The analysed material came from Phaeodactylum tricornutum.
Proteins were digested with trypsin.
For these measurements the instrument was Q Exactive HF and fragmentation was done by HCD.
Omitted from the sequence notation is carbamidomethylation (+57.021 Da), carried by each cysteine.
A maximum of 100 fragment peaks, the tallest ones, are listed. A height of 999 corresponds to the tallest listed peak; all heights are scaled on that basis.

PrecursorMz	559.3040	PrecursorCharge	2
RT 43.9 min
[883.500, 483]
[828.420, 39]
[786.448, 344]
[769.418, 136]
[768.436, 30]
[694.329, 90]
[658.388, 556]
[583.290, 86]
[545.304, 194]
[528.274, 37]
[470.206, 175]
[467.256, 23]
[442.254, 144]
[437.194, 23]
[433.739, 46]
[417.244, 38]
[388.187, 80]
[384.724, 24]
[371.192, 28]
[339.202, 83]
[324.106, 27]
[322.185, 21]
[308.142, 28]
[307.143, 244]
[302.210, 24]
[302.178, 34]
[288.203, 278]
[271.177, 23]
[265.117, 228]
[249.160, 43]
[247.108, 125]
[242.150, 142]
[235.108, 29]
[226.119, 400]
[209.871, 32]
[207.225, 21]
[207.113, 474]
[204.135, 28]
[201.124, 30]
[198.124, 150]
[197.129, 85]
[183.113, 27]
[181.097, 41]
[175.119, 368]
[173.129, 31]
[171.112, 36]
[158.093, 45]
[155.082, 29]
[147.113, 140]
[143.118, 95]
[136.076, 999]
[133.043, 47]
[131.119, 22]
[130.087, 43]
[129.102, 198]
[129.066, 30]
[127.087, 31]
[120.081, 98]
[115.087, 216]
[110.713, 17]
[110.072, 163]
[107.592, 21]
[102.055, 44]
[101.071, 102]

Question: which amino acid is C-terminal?
Arginine, written R.

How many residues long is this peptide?
A total of 9 residues.

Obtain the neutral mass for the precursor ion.
1116.593 Da. Working: subtract the proton mass 1.00728 from the m/z, then multiply by 2.

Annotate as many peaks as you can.
175.119 → y1 +R
288.203 → y2 +L
417.244 → y3 +E
545.304 → y4 +Q
658.388 → y5 +L
786.448 → y6 +Q
883.500 → y7 +P
442.254 → y7 2+
235.108 → b2 +AY
158.093 → y1-NH3
271.177 → y2-NH3
528.274 → y4-NH3
768.436 → y6-H2O
769.418 → y6-NH3
384.724 → y6-H2O 2+
433.739 → y7-NH3 2+
207.113 → a2
198.124 → int PQ-CO
226.119 → int PQ
242.150 → int QL
339.202 → int PQL
371.192 → int LQE
101.071 → imm(Q)
102.055 → imm(E)
136.076 → imm(Y)

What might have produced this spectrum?
AYPQLQELR
Reliability: 99%

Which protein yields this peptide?
Uncharacterized protein (PTTT1_LOCUS42675, A0A8J9X6Z0), residues 139 to 147.